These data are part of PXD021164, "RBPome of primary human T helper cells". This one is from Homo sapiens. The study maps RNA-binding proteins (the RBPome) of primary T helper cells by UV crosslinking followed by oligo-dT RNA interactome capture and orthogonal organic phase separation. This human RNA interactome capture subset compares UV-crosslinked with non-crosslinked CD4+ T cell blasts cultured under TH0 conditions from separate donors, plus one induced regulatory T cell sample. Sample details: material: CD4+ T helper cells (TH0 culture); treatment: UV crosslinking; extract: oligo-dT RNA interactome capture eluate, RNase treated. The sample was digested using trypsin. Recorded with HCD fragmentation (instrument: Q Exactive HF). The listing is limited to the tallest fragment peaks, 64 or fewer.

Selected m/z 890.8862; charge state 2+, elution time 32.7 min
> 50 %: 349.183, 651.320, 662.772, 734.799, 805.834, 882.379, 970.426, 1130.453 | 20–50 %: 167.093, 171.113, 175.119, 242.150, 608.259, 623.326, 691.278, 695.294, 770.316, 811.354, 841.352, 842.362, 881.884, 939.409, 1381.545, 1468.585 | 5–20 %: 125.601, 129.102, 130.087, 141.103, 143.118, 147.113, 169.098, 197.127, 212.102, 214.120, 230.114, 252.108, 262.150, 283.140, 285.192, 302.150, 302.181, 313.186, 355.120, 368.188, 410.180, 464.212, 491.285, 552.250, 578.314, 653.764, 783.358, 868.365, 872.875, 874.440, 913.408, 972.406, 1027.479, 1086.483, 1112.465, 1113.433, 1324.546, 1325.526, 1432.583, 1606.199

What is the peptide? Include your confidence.
VAAASGH[+57.0215]C[+57.0215]GAFSGSDSSR
Confidence: probable

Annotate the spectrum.
y11 at 1130.453, y3 at 349.183, y10 at 970.426, y16²⁺ at 805.834, y12²⁺ at 662.772, precursor-NH3²⁺ at 882.379, y14²⁺ at 734.799, b7 at 651.320, y15²⁺ at 770.316, y8 at 842.362, y7 at 695.294, precursor-H2O²⁺ at 881.884, b2 at 171.113, b3 at 242.150, a7 at 623.326, y17²⁺ at 841.352, y13²⁺ at 691.278, y14 at 1468.585, y6 at 608.259, y1 at 175.119, y13 at 1381.545, b8 at 811.354, b10 at 939.409, y12 at 1324.546, a2 at 143.118, y9 at 913.408, b15 at 1432.583, a4 at 285.192, int GH[+57.0215] at 252.108, b9 at 868.365, int AAS-H2O at 212.102, b4 at 313.186, a8 at 783.358, b11 at 1086.483, y12-H2O²⁺ at 653.764, y11-NH3 at 1113.433, y2 at 262.150, int H[+57.0215]C[+57.0215] at 355.120, int AAS at 230.114, int ASGH[+57.0215] at 410.180, int AAA at 214.120, y4 at 464.212

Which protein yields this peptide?
Constitutive coactivator of PPAR-gamma-like protein 1 (FAM120A, Q9NZB2), residues 912 to 929.